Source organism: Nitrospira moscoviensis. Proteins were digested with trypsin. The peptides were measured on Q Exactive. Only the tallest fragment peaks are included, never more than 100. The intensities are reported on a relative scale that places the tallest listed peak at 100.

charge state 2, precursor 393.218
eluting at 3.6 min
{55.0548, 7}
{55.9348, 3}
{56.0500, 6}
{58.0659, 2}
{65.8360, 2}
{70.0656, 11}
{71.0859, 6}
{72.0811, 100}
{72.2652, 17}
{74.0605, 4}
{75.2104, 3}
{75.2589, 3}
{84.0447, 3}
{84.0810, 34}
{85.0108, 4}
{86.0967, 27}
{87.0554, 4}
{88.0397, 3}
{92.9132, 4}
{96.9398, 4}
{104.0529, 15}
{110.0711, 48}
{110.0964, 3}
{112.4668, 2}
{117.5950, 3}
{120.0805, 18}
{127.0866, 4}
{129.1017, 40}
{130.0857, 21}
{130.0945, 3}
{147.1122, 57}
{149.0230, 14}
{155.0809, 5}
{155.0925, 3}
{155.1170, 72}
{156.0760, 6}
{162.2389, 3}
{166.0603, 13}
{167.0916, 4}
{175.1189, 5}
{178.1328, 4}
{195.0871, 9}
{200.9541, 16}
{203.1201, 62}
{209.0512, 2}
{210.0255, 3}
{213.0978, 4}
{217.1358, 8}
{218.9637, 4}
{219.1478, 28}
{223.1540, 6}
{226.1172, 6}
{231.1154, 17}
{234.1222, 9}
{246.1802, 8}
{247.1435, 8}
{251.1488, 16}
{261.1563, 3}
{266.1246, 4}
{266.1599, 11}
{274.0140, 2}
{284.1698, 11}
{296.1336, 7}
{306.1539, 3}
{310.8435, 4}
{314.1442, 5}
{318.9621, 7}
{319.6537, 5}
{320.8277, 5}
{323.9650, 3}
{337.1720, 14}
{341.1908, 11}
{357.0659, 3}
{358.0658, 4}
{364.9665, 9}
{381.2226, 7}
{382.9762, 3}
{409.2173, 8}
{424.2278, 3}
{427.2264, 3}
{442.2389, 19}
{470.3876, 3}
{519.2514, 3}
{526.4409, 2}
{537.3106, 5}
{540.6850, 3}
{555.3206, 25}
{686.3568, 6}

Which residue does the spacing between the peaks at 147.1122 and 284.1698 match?
The residue mass of histidine (H) is 137.0589, which matches the gap of 137.0576.

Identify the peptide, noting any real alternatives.
VMITGHK [firm, 99%]

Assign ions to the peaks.
immonium V (72.08), immonium T (74.06), immonium K-17 (84.08), immonium L/I (86.10), immonium M (104.05), immonium H (110.07), y1-18 (129.10), y1-17 (130.09), y1 (147.11), internal GH-28 (167.09), internal GH (195.09), a2 (203.12), b2 (231.12), y2-18 (266.16), y2 (284.17), internal TGH (296.13), y3 (341.19), internal ITGH (409.22), y4-18 (424.23), y4 (442.24), y5-18 (537.31), y5 (555.32), y6 (686.36)

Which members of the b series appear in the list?
b2.

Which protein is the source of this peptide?
NAD-dependent epimerase/dehydratase (NITMOv2_3409, A0A0K2GFS2), residues 3 to 9.

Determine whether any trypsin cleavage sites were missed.
Count: 0.

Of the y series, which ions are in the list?
y1, y2, y3, y4, y5 and y6.